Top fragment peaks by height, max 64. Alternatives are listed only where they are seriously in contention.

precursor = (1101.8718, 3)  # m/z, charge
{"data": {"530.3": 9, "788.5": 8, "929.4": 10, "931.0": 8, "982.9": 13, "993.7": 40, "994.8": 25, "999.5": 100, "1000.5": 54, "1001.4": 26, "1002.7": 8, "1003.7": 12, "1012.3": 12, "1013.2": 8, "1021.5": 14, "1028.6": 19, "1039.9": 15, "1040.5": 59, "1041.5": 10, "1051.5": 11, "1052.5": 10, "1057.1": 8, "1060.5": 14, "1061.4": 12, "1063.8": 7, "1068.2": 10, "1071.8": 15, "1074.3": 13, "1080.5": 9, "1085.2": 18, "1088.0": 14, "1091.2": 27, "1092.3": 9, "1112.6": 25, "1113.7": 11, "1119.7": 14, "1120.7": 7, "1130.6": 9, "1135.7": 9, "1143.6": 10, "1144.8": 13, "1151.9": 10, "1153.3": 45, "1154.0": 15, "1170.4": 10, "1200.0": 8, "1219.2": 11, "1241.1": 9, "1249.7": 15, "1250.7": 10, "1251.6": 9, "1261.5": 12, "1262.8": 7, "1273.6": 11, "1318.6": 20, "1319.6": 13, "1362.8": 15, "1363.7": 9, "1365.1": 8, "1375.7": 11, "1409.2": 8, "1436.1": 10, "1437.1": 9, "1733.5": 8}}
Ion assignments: 999.5 y8, 1000.5 y8 13C, 1153.3 b19++, 993.7 y16++, 1112.6 y9, 1318.6 b11, 1362.8 y11, 1249.7 y10, 1319.6 b11 13C, 1113.7 y9 13C, 1250.7 y10 13C, 1363.7 y11 13C, 1365.1 y22++, 788.5 y6
Best match: ADNKFNKEQQN(+0.98)AFYEILHLPNLNEEQR - weak, 60%; or ADN(+0.98)KFNKEQQNAFYEILHLPNLNEEQR - very weak, 10%; or ADNKFN(+0.98)KEQQNAFYEILHLPNLNEEQR - very weak, 5%; or ADNKFNKEQQ(+0.98)NAFYEILHLPNLNEEQR - very weak, 5%
The fragments leave the site open.
Precursor neutral mass: 3302.594 Da

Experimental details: Species of origin: Homo sapiens. The digest was prepared with trypsin. Instrument = LTQ Orbitrap Velos; fragmentation = CID. Fragments were measured at unit resolution, so match them within 0.5 m/z.